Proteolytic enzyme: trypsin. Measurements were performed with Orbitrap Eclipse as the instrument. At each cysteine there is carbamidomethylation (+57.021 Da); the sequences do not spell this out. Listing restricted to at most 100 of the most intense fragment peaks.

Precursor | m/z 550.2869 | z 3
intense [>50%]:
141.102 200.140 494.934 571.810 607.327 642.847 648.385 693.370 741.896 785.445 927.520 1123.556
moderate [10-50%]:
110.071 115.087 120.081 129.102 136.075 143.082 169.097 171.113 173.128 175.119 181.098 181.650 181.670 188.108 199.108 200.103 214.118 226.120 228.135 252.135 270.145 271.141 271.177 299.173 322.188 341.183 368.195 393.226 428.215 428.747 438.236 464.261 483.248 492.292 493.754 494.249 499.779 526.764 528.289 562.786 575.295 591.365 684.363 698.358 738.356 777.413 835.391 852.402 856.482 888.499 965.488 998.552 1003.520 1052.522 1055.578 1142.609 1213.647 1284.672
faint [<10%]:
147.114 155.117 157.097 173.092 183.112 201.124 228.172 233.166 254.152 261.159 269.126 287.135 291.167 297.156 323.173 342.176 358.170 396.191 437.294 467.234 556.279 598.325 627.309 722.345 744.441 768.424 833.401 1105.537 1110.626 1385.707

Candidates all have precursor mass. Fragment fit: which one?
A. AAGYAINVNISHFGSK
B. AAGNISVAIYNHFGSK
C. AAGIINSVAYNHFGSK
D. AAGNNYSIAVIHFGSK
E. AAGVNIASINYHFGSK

Choose E, AAGVNIASINYHFGSK. Per candidate, the matched b and y ions number 6 for A, 10 for B, 7 for C, 6 for D and 15 for E.

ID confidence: 99%
Peaks accounted for: imm. H = 110.071, a2 = 115.087, imm. F = 120.081, y1-H2O = 129.102, imm. Y = 136.075, b2 = 143.082, y1 = 147.114, b3 = 200.103, AGV internal = 228.135, GVN internal = 271.141, a4 = 271.177, y3 = 291.167, b4 = 299.173, AGVN internal = 342.176, b5-NH3 = 396.191, y4 = 438.236, y8^2 = 483.248, y9^2 = 526.764, y5 = 575.295, b8 = 684.363, y6 = 738.356, y7 = 852.402, y8 = 965.488, y9 = 1052.522, y10-H2O = 1105.537, y10 = 1123.556